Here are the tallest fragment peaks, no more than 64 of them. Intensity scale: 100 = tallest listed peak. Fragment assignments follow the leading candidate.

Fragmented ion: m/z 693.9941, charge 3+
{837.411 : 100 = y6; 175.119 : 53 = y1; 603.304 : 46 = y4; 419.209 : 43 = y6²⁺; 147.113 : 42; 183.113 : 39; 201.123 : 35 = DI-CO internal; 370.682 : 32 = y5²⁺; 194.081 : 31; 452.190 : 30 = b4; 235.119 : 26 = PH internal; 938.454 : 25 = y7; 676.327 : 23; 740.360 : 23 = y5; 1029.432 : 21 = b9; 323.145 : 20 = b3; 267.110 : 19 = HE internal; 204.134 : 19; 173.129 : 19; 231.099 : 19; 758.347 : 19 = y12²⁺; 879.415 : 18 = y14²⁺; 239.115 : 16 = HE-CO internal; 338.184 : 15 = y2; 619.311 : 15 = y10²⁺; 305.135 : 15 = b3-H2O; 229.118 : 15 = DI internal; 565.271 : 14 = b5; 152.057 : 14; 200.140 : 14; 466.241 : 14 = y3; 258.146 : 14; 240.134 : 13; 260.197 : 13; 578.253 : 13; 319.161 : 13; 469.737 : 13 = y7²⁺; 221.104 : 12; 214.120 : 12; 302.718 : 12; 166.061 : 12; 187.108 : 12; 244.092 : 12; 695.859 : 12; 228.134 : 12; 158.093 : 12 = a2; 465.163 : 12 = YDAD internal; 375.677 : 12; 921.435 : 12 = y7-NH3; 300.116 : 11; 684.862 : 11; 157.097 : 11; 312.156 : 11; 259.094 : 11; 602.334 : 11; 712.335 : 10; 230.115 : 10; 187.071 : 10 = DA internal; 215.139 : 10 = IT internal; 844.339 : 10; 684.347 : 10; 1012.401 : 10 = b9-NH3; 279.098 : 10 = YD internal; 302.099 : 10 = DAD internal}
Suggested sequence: ANHELYDADITPHHQYR (confidence 0.99)
Share of listed intensity explained: 59%
Backbone bonds with an ion: 12 of 16
Protein: Uncharacterized protein (CELE_F14B8.6, Q19446)
Residues: 276-292
Organism: Caenorhabditis elegans
Precursor neutral mass: 2078.960 Da
Order not shown by the fragments: A1-H3, Y6-D7, A8-D9

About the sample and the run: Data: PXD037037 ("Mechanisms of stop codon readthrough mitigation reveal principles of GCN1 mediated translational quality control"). Species listed for the study: Caenorhabditis elegans and Homo sapiens. The digestion used trypsin. The peptide ions were fragmented by HCD; the mass spectrometer was Q Exactive HF.